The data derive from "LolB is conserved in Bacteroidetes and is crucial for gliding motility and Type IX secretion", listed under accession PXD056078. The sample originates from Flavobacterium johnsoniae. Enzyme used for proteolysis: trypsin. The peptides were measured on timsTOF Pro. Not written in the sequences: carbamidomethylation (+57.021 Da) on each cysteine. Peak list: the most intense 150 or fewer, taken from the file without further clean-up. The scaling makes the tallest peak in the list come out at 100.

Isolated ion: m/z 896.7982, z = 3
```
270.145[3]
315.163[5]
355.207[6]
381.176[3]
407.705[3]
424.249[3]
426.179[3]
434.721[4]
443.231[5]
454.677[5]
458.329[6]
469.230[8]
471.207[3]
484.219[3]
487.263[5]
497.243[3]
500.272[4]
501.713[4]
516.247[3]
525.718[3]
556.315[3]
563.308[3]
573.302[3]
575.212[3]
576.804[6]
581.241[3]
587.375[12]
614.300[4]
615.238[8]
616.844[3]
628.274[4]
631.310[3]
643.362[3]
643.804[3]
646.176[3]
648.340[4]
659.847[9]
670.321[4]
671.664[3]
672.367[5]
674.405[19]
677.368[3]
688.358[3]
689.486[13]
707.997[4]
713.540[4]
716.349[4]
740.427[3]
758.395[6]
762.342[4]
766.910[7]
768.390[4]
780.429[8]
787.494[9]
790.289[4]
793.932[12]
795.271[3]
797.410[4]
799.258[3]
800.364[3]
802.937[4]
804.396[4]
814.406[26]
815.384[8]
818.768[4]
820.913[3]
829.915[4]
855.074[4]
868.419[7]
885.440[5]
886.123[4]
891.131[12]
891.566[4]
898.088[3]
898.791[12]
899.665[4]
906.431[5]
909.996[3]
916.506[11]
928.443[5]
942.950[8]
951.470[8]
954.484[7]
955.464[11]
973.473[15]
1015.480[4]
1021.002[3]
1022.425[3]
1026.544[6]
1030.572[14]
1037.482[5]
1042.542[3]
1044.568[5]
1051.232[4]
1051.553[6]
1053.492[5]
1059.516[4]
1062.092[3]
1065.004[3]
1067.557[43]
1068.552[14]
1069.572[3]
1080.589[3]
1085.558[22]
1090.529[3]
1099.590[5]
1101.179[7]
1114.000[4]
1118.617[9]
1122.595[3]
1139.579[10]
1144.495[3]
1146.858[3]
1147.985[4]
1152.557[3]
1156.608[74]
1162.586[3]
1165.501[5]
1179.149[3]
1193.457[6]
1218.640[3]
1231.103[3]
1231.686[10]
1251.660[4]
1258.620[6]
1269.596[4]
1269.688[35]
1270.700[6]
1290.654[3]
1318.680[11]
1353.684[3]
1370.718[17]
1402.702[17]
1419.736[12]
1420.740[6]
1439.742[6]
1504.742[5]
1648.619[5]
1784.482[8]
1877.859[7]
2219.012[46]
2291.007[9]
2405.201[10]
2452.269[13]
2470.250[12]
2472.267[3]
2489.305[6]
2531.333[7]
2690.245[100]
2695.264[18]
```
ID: TVNGGTANVGTIALTSNSNELSEIVVK [very likely]
Modifications: none
Molecular formula: C113H194N32O43
Matched intensity: 39%
Bond coverage: 12 of 26
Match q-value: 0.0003
Protein's organism: Flavobacterium johnsoniae
Neutral mass: 2687.373 Da
Fragment matches: [(458.329, "y4"), (587.375, "y5"), (674.405, "y6"), (787.494, "y7"), (1030.572, "y9"), (1318.680, "y12"), (659.847, "y12++"), (1419.736, "y13"), (766.910, "y14++"), (1044.568, "y20++"), (315.163, "b3"), (814.406, "b9"), (1085.558, "b12"), (1156.608, "b13"), (1269.688, "b14"), (1370.718, "b15"), (1099.590, "y10-H2O"), (1402.702, "y13-NH3"), (758.395, "y14-NH3++"), (793.932, "y15-NH3++"), (2470.250, "y25-H2O"), (955.464, "b11-NH3"), (1067.557, "b12-H2O"), (1139.579, "b13-NH3"), (1251.660, "b14-H2O"), (1353.684, "b15-NH3"), (1439.742, "b16-H2O"), (891.131, "p-NH3+++"), (1068.552, "b12-H2O 13C"), (1270.700, "b14 13C"), (1420.740, "y13 13C")]